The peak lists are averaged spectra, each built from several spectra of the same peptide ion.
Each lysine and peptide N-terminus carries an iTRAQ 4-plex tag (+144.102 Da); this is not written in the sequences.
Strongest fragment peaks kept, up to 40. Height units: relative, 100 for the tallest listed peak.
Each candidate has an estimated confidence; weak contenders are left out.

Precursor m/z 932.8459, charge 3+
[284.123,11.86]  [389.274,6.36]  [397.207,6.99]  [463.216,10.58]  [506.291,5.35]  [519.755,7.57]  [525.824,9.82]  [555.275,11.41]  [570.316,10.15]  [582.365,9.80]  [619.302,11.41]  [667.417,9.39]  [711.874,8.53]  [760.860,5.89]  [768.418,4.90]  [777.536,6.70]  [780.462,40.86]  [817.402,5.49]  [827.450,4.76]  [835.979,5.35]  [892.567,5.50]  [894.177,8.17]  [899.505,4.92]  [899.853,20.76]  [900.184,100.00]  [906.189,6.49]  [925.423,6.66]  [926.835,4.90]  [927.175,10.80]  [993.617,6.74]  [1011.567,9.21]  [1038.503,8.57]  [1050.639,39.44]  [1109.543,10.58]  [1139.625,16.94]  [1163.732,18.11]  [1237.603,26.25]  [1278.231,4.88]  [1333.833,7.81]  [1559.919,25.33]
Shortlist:
1. RSVS(ph)EAALAQPEGLLGTDTLKK, probability 0.50
2. RS(ph)VSEAALAQPEGLLGTDTLKK, probability 0.50
Source protein: Hormone-sensitive lipase (Lipe, P54310)
Peaks accounted for, assuming the first:
int(PEG) 284.123
y4^2 389.274
int(PEGL) 397.207
b7^2 463.216
b9-98^2 506.291
b8^2 519.755
y7^2 525.824
b9^2 555.275
b10-98^2 570.316
y8^2 582.365
b10^2 619.302
y10^2 667.417
b13-98^2 711.874
b13^2 760.860
b14-98^2 768.418
y4 777.536
y12^2 780.462
b14^2 817.402
b7-98 827.450
y13-17^2 835.979
y5 892.567
precursor-98^3 900.184
b7 925.423
precursor-18^3 926.835
precursor-17^3 927.175
y6 993.617
b9-98 1011.567
b8 1038.503
y7 1050.639
b9 1109.543
b10-98 1139.625
y8 1163.732
b10 1237.603
y10 1333.833
y12 1559.919

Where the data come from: The origin of the sample is Mus musculus. Fragmentation was done with HCD.